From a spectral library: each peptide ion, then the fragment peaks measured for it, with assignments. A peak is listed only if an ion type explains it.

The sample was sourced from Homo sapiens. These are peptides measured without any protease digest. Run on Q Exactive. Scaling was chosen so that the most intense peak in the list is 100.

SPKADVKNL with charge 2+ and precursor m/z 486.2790
132.102	8 y1
157.097	71 a2
185.092	63 b2
228.133	7 y2-H2O
229.118	36 y2-NH3
246.144	36 y2
313.187	16 b3
374.240	14 y3
384.225	22 b4
411.726	21 b8-H2O++
414.234	11 internal KADV
420.732	33 b8++
473.308	19 y4
499.250	59 b5
570.323	12 y5-H2O
598.318	100 b6
642.344	9 y6-NH3
659.369	25 y6
726.414	74 b7
770.442	22 y7-NH3
823.437	51 b8-NH3
867.493	19 y8-NH3
ID confidence: high

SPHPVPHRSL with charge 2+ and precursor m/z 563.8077
157.097	2 a2
169.133	3 internal PV-CO
185.092	2 b2
197.128	3 internal PV
235.118	9 internal PH
304.140	13 b3-H2O
322.151	15 b3
334.187	3 internal HPV
375.236	1 y3
592.321	2 y5-NH3
609.347	38 y5
708.414	9 y6
788.440	2 y7-NH3
805.466	100 y7
942.527	79 y8
ID confidence: high

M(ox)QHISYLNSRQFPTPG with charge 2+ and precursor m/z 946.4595
173.092	11 y2
223.155	2 internal HI-CO
251.151	5 internal HI
349.163	5 b3-CH4SO
371.191	4 y4
395.149	4 b3-H2O
413.160	21 b3
462.246	4 b4-CH4SO
498.250	10 a4
526.242	14 b4
613.278	4 b5
687.832	2 b11++
776.340	3 b6
808.907	14 y14++
851.909	2 b14-NH3++
889.435	9 b7
914.458	9 precursor-CH4SO++
937.457	5 precursor-H2O++
1003.490	8 y9
1116.583	19 y10
1246.588	2 b10
1279.645	18 y11
1349.632	4 y12-NH3
1366.674	100 y12
1479.761	29 y13
1521.729	16 b12
1616.822	10 y14
1655.834	11 b14-CH4SO
1701.808	7 b14-H2O
1719.844	28 b14
ID confidence: high

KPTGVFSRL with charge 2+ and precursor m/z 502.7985
171.113	2 internal PT-CO
199.107	2 internal PT
208.144	1 b2-H2O
209.129	3 b2-NH3
226.155	11 b2
327.203	1 b3
355.196	1 internal PTGV
483.293	1 b5
522.302	7 y4
621.373	3 y5
678.394	21 y6
761.430	7 y7-H2O
779.438	39 y7
858.485	4 y8-H2O
876.492	100 y8
1004.589	80 precursor
ID confidence: high